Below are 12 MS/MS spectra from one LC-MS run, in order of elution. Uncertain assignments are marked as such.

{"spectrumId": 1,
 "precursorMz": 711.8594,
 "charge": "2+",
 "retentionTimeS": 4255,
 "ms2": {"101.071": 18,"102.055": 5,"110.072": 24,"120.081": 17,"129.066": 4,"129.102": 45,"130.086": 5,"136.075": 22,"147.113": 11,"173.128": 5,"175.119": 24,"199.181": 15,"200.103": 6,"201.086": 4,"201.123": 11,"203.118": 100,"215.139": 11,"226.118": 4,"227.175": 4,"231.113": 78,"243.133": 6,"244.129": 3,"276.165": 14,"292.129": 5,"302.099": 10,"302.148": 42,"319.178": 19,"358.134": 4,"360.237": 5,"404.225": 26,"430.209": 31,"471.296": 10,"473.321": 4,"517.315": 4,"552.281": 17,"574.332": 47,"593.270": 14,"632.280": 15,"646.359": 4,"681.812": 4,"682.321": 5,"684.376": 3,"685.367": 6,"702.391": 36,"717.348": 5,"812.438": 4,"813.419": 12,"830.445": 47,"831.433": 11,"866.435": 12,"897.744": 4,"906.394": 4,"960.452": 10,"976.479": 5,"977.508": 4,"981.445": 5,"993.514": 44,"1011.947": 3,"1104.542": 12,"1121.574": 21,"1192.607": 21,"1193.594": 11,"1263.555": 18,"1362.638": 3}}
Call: (+26)-GFAQYQQGIQTR
Match confidence: high, 90%
Modified residues: an acetaldehyde adduct on the N-terminus | Monoisotopic mass: 1421.7052 Da | Error: -0.6 ppm | Explained intensity: 67% | Bonds covered: 10 of 11 | Order taken from the database: G1-F2
Annotated peaks:
- 101.071: imm Q
- 120.081: imm F
- 136.075: imm Y
- 175.119: y1
- 200.103: int(AQ)
- 203.118: a2
- 231.113: b2
- 276.165: y2
- 292.129: int(QY)
- 302.148: b3
- 404.225: y3
- 430.209: b4
- 517.315: y4
- 552.281: y9-H2O^2
- 574.332: y5
- 593.270: b5
- 684.376: y6-H2O
- 685.367: y6-NH3
- 702.391: y6
- 812.438: y7-H2O
- 813.419: y7-NH3
- 830.445: y7
- 976.479: y8-NH3
- 993.514: y8
- 1104.542: y9-NH3
- 1121.574: y9
- 1192.607: y10

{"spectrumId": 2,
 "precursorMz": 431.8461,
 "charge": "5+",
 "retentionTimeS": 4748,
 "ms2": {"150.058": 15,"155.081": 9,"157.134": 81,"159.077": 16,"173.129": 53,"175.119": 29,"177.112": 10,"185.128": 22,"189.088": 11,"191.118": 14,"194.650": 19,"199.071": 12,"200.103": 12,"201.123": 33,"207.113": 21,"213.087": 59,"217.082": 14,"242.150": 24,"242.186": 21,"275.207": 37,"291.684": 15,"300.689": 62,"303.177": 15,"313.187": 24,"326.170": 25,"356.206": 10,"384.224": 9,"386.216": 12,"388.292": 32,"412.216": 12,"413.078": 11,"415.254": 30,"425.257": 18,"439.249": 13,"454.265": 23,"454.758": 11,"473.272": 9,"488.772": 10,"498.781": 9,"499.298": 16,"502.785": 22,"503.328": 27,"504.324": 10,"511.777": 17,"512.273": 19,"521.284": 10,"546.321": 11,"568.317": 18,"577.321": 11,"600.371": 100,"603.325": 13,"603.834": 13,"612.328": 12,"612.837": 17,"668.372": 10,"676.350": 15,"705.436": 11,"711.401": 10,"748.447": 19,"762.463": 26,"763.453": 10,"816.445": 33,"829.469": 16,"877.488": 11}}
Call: ALQALKDHFLSLSEPDIKK picked at isotope +2
Match confidence: very high, 99%
Modified residues: none | Chemical formula: C98H161N25O29 | Monoisotopic mass: 2152.1892 Da | Explained intensity: 59% | Bonds covered: 9 of 18 | Order taken from the database: A1-L2, L5-H8, F9-S11, S13-E14, P15-D16
Annotated peaks:
- 157.134: a2
- 173.129: int(LS-CO)
- 185.128: b2
- 189.088: int(SE-CO)
- 194.650: y3^2
- 199.071: int(SE-H2O)
- 200.103: int(QA)
- 201.123: int(LS)
- 213.087: int(PD)
- 217.082: int(SE)
- 242.150: int(LQ)
- 242.186: int(LK)
- 275.207: y2
- 291.684: y5-H2O^2
- 300.689: y5^2
- 313.187: b3
- 326.170: int(PDI)
- 356.206: y6-H2O^2
- 384.224: b4
- 388.292: y3
- 439.249: b8^2
- 454.265: int(PDIK)
- 600.371: y5
- 603.834: b11-H2O^2
- 612.837: b11^2
- 711.401: y6-H2O
- 816.445: y7
- 877.488: b8

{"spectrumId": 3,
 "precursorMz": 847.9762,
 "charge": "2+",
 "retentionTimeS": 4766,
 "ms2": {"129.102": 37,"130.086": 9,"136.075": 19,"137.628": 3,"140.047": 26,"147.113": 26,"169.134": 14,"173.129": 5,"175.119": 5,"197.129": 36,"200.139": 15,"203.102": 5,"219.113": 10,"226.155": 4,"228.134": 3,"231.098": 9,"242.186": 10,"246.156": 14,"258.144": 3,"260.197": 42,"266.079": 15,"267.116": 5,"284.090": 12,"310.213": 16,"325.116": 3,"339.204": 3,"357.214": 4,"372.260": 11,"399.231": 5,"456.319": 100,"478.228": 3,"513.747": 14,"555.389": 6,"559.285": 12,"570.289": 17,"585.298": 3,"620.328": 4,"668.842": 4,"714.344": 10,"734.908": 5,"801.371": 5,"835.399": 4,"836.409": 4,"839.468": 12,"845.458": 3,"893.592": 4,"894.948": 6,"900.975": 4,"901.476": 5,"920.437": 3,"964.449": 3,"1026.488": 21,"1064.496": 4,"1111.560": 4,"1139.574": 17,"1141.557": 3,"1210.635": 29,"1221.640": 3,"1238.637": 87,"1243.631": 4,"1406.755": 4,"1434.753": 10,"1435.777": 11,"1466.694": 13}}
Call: RIEGEESPGALVPVLK picked at isotope +1
Match confidence: very high, 99%
Modified residues: none | Chemical formula: C75H128N20O24 | Monoisotopic mass: 1692.9410 Da | Explained intensity: 62% | Bonds covered: 10 of 15 | Order taken from the database: R1-E3, G4-E5, P8-G9, P13-V14
Annotated peaks:
- 129.102: y1-H2O
- 130.086: y1-NH3
- 147.113: y1
- 169.134: int(VP-CO)
- 197.129: int(VP)
- 242.186: y2-H2O
- 260.197: y2
- 310.213: int(LVP)
- 339.204: int(PGAL)
- 399.231: b3
- 456.319: y4
- 478.228: b9^2
- 513.747: b10^2
- 555.389: y5
- 570.289: b11^2
- 585.298: b5
- 714.344: b6
- 801.371: b7
- 893.592: y9
- 1026.488: b10
- 1139.574: b11
- 1238.637: b12
- 1406.755: y14-H2O
- 1434.753: b14

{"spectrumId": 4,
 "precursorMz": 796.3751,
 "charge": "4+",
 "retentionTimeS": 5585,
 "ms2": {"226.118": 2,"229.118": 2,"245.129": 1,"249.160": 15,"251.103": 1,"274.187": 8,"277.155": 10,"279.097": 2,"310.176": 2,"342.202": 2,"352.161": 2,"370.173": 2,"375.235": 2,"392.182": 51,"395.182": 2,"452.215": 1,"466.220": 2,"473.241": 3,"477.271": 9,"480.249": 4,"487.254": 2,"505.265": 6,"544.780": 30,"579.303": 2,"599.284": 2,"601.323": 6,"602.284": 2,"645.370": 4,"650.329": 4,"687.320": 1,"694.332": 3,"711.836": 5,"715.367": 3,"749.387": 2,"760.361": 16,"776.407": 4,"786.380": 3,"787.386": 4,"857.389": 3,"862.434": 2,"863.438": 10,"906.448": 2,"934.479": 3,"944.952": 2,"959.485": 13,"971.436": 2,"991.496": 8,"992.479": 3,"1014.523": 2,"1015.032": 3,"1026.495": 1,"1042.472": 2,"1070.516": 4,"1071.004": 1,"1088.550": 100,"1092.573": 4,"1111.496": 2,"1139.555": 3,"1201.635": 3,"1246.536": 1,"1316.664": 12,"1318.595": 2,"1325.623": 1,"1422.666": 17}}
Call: AWHAIDYNASYDAQKEETQPFIEYYK picked at isotope +2
Match confidence: high, 90%
Modified residues: none | Chemical formula: C147H202N34O46 | Monoisotopic mass: 3179.4512 Da | Explained intensity: 15% | Bonds covered: 15 of 25 | Order taken from the database: A1-H3, D12-Q19, Y25-K26
Annotated peaks:
- 310.176: y2
- 395.182: b3
- 466.220: b4
- 473.241: y3
- 480.249: y7^2
- 579.303: b5
- 602.284: y4
- 694.332: b6
- 715.367: y5
- 857.389: b7
- 862.434: y6
- 863.438: y6 M+1
- 944.952: y15^2
- 959.485: y7
- 971.436: b8
- 1026.495: y16^2
- 1042.472: b9
- 1070.516: y8-NH3
- 1111.496: b19^2

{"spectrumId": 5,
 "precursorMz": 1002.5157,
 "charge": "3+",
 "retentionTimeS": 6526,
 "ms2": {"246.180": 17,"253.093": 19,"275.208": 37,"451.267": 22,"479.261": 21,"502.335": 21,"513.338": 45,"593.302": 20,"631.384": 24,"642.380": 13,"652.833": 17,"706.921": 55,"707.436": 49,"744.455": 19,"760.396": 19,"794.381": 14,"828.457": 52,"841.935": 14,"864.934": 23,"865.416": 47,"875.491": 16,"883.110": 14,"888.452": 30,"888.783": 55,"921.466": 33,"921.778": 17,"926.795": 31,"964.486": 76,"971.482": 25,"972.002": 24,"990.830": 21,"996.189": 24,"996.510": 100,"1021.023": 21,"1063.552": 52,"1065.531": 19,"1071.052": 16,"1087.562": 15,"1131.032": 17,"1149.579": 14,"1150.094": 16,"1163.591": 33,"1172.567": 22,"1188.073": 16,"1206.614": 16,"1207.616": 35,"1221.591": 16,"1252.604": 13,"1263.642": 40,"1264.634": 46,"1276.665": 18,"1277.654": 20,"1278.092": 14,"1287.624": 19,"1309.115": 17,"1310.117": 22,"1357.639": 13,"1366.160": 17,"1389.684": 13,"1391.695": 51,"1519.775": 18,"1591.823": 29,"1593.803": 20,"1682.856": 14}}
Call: LLDHNNSAVVGTTYKDLC(cam)QMIENIKK picked at isotope +1
Match confidence: very high, 99%
Modified residues: carbamidomethylation on C18 | Chemical formula: C129H214N36O42S2 | Monoisotopic mass: 3003.5158 Da | Explained intensity: 60% | Bonds covered: 20 of 25 | Order taken from the database: G11-T13, C18-Q19
Annotated peaks:
- 253.093: int(DH)
- 275.208: y2
- 451.267: a4
- 479.261: b4
- 502.335: y4
- 593.302: b5
- 631.384: y5
- 652.833: b13-H2O^2
- 744.455: y6
- 760.396: y12^2
- 794.381: b7
- 841.935: y13^2
- 864.934: b16^2
- 865.416: b8
- 875.491: y7
- 888.452: y23^3
- 888.783: y23^3 M+1
- 921.466: b17^2
- 964.486: b9
- 971.482: y16^2
- 996.189: precursor-H2O^3
- 996.510: precursor-NH3^3
- 1021.023: y17^2
- 1063.552: b10
- 1065.531: b19^2
- 1131.032: b20^2
- 1149.579: y20^2
- 1163.591: y9
- 1206.614: y21^2
- 1263.642: y22^2
- 1276.665: y10
- 1309.115: b23^2
- 1389.684: y24^2
- 1391.695: y11
- 1519.775: y12
- 1682.856: y13

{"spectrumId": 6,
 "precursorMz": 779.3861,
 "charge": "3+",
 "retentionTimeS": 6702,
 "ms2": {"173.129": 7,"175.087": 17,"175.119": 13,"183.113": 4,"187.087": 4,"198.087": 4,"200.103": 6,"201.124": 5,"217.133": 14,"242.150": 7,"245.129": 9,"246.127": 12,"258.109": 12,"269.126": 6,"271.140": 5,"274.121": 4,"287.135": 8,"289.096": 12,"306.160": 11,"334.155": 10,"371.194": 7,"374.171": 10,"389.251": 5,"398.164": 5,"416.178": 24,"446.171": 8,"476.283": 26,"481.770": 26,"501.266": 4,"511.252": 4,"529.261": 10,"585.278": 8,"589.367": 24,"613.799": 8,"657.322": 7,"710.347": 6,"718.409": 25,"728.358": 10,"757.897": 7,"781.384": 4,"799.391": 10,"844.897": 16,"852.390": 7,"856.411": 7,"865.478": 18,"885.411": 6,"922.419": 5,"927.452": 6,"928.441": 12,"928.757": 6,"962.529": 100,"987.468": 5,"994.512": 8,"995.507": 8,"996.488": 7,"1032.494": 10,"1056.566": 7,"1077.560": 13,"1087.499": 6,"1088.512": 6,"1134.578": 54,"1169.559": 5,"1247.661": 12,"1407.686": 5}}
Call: SAQEIQAAGAC(cam)IGDPFEISTIR picked at isotope +2
Match confidence: very high, 99%
Modified residues: carbamidomethylation on C11 | Chemical formula: C99H160N28O35S | Monoisotopic mass: 2333.1322 Da | Explained intensity: 75% | Bonds covered: 18 of 21 | Order taken from the database: S1-Q3, T20-I21
Annotated peaks:
- 173.129: int(IS-CO)
- 175.119: y1
- 183.113: int(IS-H2O)
- 200.103: int(AQ)
- 201.124: int(IS)
- 217.133: int(PF-CO)
- 242.150: int(IQ)
- 245.129: int(PF)
- 246.127: int(C(cam)I-CO)
- 258.109: int(QE)
- 269.126: b3-H2O
- 271.140: int(QAA)
- 274.121: int(C(cam)I)
- 287.135: b3
- 289.096: int(GAC(cam))
- 371.194: int(QEI)
- 374.171: int(PFE)
- 389.251: y3
- 398.164: b4-H2O
- 416.178: b4
- 446.171: int(C(cam)IGD)
- 476.283: y4
- 481.770: y8^2
- 501.266: a5
- 511.252: b5-H2O
- 529.261: b5
- 589.367: y5
- 657.322: b6
- 710.347: b7-H2O
- 718.409: y6
- 728.358: b7
- 781.384: b8-H2O
- 799.391: b8
- 856.411: b9
- 865.478: y7
- 927.452: b10
- 962.529: y8
- 1077.560: y9
- 1134.578: y10
- 1247.661: y11
- 1407.686: y12

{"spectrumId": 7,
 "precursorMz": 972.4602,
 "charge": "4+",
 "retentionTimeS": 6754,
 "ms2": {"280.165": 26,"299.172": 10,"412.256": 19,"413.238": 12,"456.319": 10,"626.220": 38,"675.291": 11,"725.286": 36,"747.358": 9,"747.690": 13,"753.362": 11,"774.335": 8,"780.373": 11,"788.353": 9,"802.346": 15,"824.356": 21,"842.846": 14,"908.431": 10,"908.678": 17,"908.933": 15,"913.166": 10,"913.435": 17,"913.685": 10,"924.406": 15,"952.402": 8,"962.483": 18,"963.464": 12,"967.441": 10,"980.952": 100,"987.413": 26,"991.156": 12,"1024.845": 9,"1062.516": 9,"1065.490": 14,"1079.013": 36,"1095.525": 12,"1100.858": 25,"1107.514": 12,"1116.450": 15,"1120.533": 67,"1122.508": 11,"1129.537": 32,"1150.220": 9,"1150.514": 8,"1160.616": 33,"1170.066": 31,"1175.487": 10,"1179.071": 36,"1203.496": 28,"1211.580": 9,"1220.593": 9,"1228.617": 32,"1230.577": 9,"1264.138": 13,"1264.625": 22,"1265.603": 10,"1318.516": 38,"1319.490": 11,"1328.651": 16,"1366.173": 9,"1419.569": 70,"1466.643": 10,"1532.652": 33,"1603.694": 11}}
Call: AMTYAHNYLGQTDHPFLPVTVVAEGKETNDFN(deam)SAF picked at isotope +1
Match confidence: very low, 30%
Alternative assignments: AMTYAHNYLGQTDHPFLPVTVVAEGKETN(deam)DFNSAF picked at isotope +1 [very low, 30%]; AMTYAHNYLGQTDHPFLPVTVVAEGKETNDFNSAF picked at isotope +2 [very low, 25%]
Annotated peaks (best match):
- 299.172: int(LGQ)
- 675.291: b6
- 753.362: b20^3
- 802.346: b14^2
- 924.406: b16^2
- 952.402: b8
- 963.464: y18^2
- 980.952: b17^2
- 1062.516: b29^3
- 1065.490: b9
- 1079.013: b19^2
- 1100.858: b30^3
- 1120.533: b20-H2O^2
- 1122.508: b10
- 1129.537: b20^2
- 1170.066: b21-H2O^2
- 1179.071: b21^2
- 1228.617: b22^2
- 1264.138: b23^2
- 1328.651: b24^2
- 1466.643: b13
- 1603.694: b14

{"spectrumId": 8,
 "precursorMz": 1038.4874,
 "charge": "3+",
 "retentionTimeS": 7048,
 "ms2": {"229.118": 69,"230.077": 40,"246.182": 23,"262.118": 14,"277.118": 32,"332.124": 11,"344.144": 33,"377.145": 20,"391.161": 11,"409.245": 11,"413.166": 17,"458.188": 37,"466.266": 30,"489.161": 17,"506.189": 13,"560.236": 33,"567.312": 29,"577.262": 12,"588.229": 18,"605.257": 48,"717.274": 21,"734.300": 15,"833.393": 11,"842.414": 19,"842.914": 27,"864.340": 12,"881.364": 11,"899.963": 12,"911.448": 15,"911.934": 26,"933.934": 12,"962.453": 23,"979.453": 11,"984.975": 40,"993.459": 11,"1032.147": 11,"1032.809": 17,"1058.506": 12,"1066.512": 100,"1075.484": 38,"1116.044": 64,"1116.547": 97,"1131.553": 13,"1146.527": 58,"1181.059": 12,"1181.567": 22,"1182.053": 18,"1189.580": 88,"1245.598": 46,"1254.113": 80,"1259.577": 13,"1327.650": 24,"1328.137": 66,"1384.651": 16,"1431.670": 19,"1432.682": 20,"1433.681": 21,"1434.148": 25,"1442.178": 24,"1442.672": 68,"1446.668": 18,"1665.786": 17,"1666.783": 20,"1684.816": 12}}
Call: DIDNFEFVYFRPHWVAGC(cam)YQTGYVK picked at isotope +2
Match confidence: very high, 99%
Modified residues: carbamidomethylation on C18 | Chemical formula: C147H199N35O39S | Monoisotopic mass: 3110.4385 Da | Explained intensity: 79% | Bonds covered: 18 of 24 | Order taken from the database: D1-I2, P12-H13, G17-Q20, V24-K25
Annotated peaks:
- 229.118: b2
- 230.077: int(DN)
- 246.182: y2
- 262.118: int(NF)
- 277.118: int(FE)
- 344.144: b3
- 377.145: int(DNF)
- 391.161: int(NFE)
- 409.245: y3
- 458.188: b4
- 466.266: y4
- 506.189: int(DNFE)
- 567.312: y5
- 577.262: a5
- 588.229: b5-NH3
- 605.257: b5
- 717.274: b6-NH3
- 734.300: b6
- 833.393: y14^2
- 864.340: b7-NH3
- 881.364: b7
- 911.448: y15^2
- 933.934: b14^2
- 984.975: y16^2
- 1032.147: precursor-NH3^3
- 1066.512: y17^2
- 1075.484: y9
- 1116.044: y18^2
- 1116.547: y18^2 M+1
- 1146.527: y10
- 1181.059: y19-NH3^2
- 1181.567: y19-NH3^2 M+1
- 1189.580: y19^2
- 1245.598: y11
- 1254.113: y20^2
- 1327.650: y21^2
- 1384.651: y22^2
- 1431.670: y12
- 1432.682: y12 M+1
- 1433.681: y12 M+2
- 1442.178: y23^2
- 1442.672: y23^2 M+1
- 1446.668: b11
- 1665.786: y14
- 1666.783: y14 M+1

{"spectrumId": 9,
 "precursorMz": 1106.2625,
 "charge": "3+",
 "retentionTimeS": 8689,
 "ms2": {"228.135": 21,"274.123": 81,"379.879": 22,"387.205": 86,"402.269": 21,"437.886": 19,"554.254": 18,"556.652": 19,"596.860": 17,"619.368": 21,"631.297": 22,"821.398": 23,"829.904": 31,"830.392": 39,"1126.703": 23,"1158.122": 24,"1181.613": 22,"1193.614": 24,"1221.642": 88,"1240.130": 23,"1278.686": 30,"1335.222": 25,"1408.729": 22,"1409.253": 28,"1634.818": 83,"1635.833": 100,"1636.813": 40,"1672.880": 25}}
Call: LC(cam)LLFNIGALESQIASAQNLQTDDGLKLAAK picked at isotope +1
Match confidence: low, 60%
Annotated peaks:
- 274.123: b2
- 387.205: b3
- 402.269: y4
- 1221.642: y24^2
- 1408.729: y27^2
- 1672.880: y16

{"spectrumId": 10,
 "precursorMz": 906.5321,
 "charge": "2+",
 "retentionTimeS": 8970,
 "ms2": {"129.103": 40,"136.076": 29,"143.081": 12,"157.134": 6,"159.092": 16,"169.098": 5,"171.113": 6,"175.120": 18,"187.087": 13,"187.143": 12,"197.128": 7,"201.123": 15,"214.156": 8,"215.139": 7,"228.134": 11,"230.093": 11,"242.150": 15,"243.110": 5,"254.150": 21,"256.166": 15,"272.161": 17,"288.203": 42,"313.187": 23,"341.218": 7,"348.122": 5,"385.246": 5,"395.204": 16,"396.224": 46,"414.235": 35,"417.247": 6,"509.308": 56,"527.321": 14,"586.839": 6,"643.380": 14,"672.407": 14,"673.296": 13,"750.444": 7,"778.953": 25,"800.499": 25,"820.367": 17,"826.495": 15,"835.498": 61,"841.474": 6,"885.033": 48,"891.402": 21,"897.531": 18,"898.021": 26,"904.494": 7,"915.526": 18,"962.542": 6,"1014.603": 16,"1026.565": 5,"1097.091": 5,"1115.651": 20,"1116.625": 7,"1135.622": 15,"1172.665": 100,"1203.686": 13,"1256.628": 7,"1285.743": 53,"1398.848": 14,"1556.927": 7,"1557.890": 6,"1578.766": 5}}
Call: (carb)-VIGTLLGTVDKGVVEIR
Match confidence: high, 90%
Modified residues: carbamylation on the N-terminus | Chemical formula: C80H142N22O25 | Monoisotopic mass: 1811.0516 Da | Error: -1.1 ppm | Explained intensity: 68% | Bonds covered: 14 of 16 | Order taken from the database: G12-V14
Annotated peaks:
- 143.081: b1
- 171.113: int(IG)
- 175.120: y1
- 187.143: int(TL-CO)
- 197.128: int(TL-H2O)
- 201.123: int(TV)
- 215.139: int(TL)
- 254.150: int(IGT-H2O)
- 256.166: b2
- 272.161: int(IGT)
- 288.203: y2
- 313.187: b3
- 385.246: int(IGTL)
- 396.224: b4-H2O
- 414.235: b4
- 417.247: y3
- 509.308: b5-H2O
- 527.321: b5
- 586.839: y11^2
- 643.380: y12^2
- 672.407: y6
- 750.444: y14^2
- 778.953: y15^2
- 800.499: y7
- 826.495: y16-H2O^2
- 835.498: y16^2
- 897.531: b9
- 898.021: precursor-NH3^2
- 915.526: y8
- 1014.603: y9
- 1115.651: y10
- 1172.665: y11
- 1285.743: y12
- 1398.848: y13
- 1556.927: y15

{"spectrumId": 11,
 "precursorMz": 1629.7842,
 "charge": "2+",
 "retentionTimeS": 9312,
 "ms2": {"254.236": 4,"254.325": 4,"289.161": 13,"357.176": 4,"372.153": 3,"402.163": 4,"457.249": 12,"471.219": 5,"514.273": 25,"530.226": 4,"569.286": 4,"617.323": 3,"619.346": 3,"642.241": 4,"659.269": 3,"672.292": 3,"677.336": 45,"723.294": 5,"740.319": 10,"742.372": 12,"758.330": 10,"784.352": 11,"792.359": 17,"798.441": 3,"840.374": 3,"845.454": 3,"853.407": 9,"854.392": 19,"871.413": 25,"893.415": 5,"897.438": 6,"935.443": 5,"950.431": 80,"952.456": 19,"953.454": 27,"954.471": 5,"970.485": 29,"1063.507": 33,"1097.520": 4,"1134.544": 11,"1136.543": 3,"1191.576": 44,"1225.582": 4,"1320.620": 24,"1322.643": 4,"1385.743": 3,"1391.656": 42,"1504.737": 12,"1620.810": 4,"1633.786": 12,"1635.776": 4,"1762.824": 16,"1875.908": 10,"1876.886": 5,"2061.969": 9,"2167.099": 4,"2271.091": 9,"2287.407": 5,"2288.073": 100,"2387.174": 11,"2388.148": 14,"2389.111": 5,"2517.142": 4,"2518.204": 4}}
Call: VLSEANQEVPEWLEEIAEGAIGTDYGPAGGR picked at isotope +1
Match confidence: very high, 99%
Modified residues: none | Chemical formula: C142H217N37O51 | Monoisotopic mass: 3256.5524 Da | Explained intensity: 82% | Bonds covered: 21 of 30 | Order taken from the database: V1-N6, P10-E11, P27-A28, G29-R31
Annotated peaks:
- 289.161: y3
- 357.176: int(QEV)
- 372.153: int(NQE)
- 402.163: int(SEAN)
- 457.249: y5
- 471.219: int(NQEV)
- 514.273: y6
- 677.336: y7
- 742.372: b7
- 784.352: int(PEWLEE)
- 792.359: y8
- 853.407: b8-H2O
- 854.392: b8-NH3
- 871.413: b8
- 893.415: y9
- 950.431: y10
- 952.456: b9-H2O
- 953.454: b9-NH3
- 970.485: b9
- 1063.507: y11
- 1134.544: y12
- 1191.576: y13
- 1320.620: y14
- 1322.643: y25^2
- 1391.656: y15
- 1504.737: y16
- 1633.786: y17
- 1762.824: y18
- 1875.908: y19
- 2061.969: y20
- 2288.073: y22
- 2387.174: y23

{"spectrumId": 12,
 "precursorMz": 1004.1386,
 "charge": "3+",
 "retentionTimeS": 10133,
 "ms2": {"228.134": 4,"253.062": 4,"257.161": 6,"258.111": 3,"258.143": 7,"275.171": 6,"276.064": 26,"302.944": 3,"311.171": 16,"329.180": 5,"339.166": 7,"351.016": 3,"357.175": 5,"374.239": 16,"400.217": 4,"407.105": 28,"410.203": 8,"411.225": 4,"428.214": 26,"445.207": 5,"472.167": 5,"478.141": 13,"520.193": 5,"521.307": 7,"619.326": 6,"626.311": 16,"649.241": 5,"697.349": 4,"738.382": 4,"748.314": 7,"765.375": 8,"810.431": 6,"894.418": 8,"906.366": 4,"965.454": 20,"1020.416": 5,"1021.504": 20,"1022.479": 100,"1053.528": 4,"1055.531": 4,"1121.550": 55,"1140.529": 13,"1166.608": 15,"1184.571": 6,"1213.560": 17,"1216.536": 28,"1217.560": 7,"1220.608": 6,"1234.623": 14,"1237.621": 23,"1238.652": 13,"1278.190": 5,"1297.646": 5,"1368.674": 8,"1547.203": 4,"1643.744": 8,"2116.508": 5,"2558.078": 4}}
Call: EGGLAPVNSLDIAMC(cam)DMIVGAEEDFVQK picked at isotope +2
Match confidence: very high, 99%
Modified residues: carbamidomethylation on C15 | Chemical formula: C128H206N32O45S3 | Monoisotopic mass: 3007.3977 Da | Explained intensity: 70% | Bonds covered: 17 of 27 | Order taken from the database: E1-L4, P6-N8, S9-D11, C15-D16, E23-D24, Q27-K28
Annotated peaks:
- 228.134: int(VQ)
- 257.161: y2-H2O
- 258.143: y2-NH3
- 275.171: y2
- 276.064: int(C(cam)D)
- 311.171: int(PVN)
- 329.180: a4
- 339.166: b4-H2O
- 357.175: b4
- 374.239: y3
- 400.217: a5
- 407.105: int(MC(cam)D)
- 410.203: b5-H2O
- 428.214: b5
- 478.141: int(AMC(cam)D)
- 521.307: y4
- 626.311: int(PVNSLD)
- 738.382: b8
- 765.375: y6
- 894.418: y7
- 965.454: y8
- 1022.479: y9
- 1053.528: b11
- 1121.550: y10
- 1166.608: b12
- 1220.608: b13-NH3
- 1234.623: y11
- 1237.621: b13
- 1368.674: b14
- 1643.744: b16

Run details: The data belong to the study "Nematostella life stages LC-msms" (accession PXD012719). Sample organism: Nematostella vectensis. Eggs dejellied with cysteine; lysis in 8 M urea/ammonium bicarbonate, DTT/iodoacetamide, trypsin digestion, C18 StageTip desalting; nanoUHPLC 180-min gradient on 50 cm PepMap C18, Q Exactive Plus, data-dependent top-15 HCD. The proteins were cleaved with trypsin. Fragmentation method: HCD.